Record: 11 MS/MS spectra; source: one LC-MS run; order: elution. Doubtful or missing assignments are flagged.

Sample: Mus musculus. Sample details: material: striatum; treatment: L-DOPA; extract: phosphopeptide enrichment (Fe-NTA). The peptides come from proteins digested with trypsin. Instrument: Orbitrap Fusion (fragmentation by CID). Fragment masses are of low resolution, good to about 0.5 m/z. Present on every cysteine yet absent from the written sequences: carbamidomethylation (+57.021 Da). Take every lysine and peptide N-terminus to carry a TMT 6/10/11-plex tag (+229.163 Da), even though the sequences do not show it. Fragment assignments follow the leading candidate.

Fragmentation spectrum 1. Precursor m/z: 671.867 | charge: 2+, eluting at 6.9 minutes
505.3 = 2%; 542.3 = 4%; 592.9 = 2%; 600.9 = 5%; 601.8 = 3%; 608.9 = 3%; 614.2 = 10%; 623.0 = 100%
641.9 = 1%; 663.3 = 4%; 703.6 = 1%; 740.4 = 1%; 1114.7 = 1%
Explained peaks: no ion series assigned
Candidate: unknown

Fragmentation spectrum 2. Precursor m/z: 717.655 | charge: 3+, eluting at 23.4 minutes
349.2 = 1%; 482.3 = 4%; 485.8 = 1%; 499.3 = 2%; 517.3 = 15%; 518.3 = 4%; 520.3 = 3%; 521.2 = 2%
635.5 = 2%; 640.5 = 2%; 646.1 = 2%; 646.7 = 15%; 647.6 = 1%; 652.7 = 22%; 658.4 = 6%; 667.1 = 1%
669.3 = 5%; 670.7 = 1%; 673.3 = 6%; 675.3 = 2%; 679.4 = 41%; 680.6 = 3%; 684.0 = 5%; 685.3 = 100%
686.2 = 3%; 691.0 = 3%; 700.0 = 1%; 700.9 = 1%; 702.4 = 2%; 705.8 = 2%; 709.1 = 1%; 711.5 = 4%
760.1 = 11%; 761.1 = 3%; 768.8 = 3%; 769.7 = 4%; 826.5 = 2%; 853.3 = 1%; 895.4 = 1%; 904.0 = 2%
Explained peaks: no ion series assigned
Candidate: unidentified

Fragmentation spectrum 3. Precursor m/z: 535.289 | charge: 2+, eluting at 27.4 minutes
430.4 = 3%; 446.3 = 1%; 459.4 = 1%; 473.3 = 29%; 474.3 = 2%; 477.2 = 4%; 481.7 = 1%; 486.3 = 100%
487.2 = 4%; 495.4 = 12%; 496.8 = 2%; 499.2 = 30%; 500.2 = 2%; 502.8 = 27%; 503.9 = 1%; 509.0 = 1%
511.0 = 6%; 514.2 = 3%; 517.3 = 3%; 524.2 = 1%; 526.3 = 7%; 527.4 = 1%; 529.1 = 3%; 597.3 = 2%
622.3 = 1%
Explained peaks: no ion series assigned
Candidate: not identified

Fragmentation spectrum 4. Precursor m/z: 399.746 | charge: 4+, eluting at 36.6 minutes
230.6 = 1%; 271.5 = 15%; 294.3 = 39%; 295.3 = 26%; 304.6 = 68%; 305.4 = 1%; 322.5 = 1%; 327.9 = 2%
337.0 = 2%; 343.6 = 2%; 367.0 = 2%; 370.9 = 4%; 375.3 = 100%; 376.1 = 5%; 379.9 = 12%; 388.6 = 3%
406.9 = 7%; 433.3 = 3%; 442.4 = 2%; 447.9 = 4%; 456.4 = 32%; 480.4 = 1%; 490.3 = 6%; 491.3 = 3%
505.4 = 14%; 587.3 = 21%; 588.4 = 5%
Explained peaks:
294.3	y4++
375.3	precursor-H3PO4++++
406.9	b3-H3PO4++
433.3	y2
456.4	b4-H3PO4++
490.3	y3
491.3	y3 isotope
505.4	b4++
587.3	y4
588.4	y4 isotope
Candidate: RKS[+79.9663]VPGGK, fairly confident
Modifications: phosphorylation on S3; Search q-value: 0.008

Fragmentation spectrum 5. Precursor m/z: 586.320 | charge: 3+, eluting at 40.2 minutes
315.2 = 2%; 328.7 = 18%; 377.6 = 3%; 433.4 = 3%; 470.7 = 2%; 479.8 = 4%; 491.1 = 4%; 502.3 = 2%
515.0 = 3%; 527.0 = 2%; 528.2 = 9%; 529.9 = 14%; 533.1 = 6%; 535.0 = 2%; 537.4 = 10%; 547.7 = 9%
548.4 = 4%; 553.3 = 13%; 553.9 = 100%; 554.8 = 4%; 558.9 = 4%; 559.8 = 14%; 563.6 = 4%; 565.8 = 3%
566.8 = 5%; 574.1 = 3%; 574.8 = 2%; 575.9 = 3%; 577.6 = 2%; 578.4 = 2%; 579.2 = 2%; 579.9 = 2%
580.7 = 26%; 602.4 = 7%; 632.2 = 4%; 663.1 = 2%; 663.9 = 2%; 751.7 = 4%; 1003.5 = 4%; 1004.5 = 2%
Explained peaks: no ion series assigned
Candidate: unidentified

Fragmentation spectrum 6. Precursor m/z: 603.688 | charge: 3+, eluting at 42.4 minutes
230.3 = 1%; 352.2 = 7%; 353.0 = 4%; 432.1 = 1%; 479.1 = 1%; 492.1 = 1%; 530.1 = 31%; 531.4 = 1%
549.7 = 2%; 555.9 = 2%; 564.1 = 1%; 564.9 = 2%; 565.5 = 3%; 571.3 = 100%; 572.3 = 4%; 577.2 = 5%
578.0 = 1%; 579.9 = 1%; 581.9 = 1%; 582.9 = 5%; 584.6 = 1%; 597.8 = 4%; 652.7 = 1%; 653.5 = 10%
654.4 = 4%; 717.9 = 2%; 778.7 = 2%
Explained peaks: no ion series assigned
Candidate: not identified

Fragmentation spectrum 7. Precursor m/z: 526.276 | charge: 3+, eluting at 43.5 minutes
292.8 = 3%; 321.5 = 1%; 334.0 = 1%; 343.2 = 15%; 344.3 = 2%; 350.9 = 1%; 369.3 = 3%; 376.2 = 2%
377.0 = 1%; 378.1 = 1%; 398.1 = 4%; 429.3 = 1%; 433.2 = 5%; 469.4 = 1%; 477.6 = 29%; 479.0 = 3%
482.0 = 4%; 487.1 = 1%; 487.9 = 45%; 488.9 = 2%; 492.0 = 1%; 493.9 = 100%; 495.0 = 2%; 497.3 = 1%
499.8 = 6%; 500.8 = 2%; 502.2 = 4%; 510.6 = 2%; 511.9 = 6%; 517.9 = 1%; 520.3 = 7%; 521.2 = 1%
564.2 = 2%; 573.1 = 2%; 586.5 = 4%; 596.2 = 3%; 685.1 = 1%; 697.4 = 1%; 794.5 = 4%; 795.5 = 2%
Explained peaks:
292.8	b3-H3PO4++
343.2	b4-H3PO4++
433.2	y2
493.9	precursor-H3PO4+++
520.3	precursor-H2O+++
794.5	y5
795.5	y5 isotope
Candidate: RES[+79.9663]TPTYGK, tentative or REST[+79.9663]PTYGK, doubtful

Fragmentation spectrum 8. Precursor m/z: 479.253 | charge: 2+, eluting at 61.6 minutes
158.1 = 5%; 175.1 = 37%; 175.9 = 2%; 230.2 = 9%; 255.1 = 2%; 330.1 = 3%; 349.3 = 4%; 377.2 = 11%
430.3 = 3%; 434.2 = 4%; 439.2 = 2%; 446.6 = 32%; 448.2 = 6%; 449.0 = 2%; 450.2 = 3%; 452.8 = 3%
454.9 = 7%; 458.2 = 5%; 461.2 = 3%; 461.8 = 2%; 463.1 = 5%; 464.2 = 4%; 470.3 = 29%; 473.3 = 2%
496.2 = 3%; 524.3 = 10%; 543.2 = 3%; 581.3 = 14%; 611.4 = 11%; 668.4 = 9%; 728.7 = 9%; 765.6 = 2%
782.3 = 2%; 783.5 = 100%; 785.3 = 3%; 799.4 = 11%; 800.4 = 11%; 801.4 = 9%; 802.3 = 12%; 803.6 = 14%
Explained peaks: no ion series assigned
Candidate: no peptide assigned

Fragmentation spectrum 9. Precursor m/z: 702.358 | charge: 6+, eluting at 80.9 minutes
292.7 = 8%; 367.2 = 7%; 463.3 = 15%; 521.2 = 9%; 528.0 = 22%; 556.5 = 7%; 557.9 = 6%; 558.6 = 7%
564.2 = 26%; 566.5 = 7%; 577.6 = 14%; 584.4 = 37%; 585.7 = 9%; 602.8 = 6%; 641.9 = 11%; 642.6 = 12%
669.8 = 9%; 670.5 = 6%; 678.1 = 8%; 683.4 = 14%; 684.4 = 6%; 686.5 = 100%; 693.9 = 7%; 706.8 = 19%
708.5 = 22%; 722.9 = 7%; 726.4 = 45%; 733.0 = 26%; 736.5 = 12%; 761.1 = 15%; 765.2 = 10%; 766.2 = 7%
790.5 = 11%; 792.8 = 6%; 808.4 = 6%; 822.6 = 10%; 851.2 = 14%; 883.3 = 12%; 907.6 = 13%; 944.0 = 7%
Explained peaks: no ion series assigned
Candidate: no confident match

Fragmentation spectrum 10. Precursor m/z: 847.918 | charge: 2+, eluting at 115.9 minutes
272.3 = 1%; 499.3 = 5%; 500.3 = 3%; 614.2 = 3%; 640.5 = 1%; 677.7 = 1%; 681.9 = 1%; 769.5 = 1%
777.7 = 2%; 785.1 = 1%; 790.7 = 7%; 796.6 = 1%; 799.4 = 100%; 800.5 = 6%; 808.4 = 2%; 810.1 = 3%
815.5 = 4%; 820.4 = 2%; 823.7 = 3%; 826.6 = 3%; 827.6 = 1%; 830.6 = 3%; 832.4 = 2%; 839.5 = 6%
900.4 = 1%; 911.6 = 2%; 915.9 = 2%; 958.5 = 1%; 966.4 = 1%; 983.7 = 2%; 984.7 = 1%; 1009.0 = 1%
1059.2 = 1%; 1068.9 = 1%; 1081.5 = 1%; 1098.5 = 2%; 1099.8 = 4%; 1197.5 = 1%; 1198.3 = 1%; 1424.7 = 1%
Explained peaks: no ion series assigned
Candidate: unassigned

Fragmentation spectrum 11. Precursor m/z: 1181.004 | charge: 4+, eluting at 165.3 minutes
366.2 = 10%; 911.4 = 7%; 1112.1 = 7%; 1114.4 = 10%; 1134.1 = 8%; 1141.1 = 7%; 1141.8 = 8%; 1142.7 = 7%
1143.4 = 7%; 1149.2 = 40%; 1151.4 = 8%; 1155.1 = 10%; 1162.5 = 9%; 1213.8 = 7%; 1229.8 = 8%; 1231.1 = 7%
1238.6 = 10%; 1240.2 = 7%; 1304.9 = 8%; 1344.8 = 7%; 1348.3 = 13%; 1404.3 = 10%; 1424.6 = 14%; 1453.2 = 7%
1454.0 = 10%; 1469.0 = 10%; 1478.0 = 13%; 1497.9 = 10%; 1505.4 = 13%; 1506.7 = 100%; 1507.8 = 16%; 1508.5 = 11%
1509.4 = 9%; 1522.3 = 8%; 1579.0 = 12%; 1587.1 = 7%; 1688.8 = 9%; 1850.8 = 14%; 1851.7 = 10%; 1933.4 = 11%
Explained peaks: no ion series assigned
Candidate: unassigned